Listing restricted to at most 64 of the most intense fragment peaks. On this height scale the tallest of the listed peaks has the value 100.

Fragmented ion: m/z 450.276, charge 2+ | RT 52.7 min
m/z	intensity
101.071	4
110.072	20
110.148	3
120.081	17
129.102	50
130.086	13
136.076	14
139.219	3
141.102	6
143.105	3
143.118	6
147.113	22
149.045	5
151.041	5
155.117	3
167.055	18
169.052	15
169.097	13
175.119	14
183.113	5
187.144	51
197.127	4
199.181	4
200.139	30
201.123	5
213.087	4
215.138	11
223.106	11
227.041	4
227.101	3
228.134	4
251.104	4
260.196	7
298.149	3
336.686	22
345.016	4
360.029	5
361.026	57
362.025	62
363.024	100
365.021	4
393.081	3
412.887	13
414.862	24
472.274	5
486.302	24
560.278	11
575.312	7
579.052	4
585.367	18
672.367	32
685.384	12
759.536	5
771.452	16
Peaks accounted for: 175.119 -> y1 | 298.149 -> b2-NH3 | 486.302 -> y4 | 585.367 -> y5 | 771.452 -> y6
Top hit: KWVPTLR
Estimated probability: 0.90
Modifications: none
Share of listed intensity explained: 9%
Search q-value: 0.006
Protein match: SWI/SNF-related matrix-associated actin-dependent regulator of chromatin subfamily A member 5 (Smarca5, Q91ZW3)
Residues: 249-255

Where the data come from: Source organism: Mus musculus. Recorded for this sample: strain: E14 embryonic stem cells; material: nuclear extract; genotype: endogenous N-terminal FLAG-HA-tagged Kat6b; treatment: FLAG affinity purification, bait KAT6B; extract: anti-FLAG pull-down eluate, in-gel trypsin digest. Proteins were cut into peptides with trypsin. The mass spectrometer used was Orbitrap Fusion Lumos, with HCD as the fragmentation method.